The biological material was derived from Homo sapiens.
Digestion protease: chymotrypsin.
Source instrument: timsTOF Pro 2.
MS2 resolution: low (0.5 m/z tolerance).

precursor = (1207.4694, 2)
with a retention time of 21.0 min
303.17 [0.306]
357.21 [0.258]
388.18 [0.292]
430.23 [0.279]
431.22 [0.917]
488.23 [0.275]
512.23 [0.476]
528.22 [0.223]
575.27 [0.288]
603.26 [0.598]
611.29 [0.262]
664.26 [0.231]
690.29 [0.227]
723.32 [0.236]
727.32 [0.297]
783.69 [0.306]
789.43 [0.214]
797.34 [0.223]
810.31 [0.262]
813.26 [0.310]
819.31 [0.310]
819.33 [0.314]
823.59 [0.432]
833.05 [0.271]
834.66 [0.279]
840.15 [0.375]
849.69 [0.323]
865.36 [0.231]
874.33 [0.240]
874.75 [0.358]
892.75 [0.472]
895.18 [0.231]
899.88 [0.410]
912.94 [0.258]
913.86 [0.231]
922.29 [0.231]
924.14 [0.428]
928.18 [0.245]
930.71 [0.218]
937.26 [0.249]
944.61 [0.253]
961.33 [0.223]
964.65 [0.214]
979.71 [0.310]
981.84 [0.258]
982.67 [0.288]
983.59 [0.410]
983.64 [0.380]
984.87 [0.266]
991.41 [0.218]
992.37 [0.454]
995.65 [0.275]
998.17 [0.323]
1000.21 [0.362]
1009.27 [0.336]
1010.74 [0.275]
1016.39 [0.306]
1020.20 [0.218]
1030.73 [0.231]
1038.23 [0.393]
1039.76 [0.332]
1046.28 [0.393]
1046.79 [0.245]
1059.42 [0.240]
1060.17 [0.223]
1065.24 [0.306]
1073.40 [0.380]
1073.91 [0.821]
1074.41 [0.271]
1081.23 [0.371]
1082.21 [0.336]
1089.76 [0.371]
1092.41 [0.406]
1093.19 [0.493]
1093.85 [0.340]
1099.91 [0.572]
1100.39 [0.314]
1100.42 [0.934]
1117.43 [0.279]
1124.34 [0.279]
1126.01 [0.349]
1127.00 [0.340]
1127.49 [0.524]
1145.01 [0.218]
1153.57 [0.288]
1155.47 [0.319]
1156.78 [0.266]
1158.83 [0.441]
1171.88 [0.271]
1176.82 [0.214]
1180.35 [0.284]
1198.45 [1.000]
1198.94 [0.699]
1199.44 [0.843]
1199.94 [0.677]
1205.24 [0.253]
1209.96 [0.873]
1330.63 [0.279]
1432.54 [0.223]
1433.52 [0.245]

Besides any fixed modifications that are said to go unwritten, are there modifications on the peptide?
No, none to report.

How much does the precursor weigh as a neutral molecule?
Take the m/z, subtract 1.00728, multiply what remains by 2, and you get 2412.924 Da.

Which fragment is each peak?
m/z 512.23: y4
m/z 611.29: y5 +V
m/z 797.34: y7 +GE
m/z 991.41: y9 +GH
m/z 1432.54: y12 +YDY
m/z 992.37: y17^2+
m/z 1099.91: y19^2+ +SQ
m/z 303.17: b3 +SQS
m/z 431.22: b4 +Q
m/z 488.23: b5 +G
m/z 603.26: b6 +D
m/z 690.29: b7 +S
m/z 819.33: b8 +E
m/z 723.32: y6-NH3
m/z 575.27: a6
m/z 1198.45: prec-H2O^2+
m/z 1433.52: y12 13C

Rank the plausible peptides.
SQSQGDSEYYDYGHGEVQDSY - 99%

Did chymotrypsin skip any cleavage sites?
3: after Y9, Y10 and Y12.

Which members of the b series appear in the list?
b3, b4, b5, b6, b7 and b8.

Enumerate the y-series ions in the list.
y4, y5, y7, y9, y12, y17 and y19.

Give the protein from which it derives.
KH domain-containing, RNA-binding, signal transduction-associated protein 1 (KHDRBS1, Q07666), residues 388 to 408.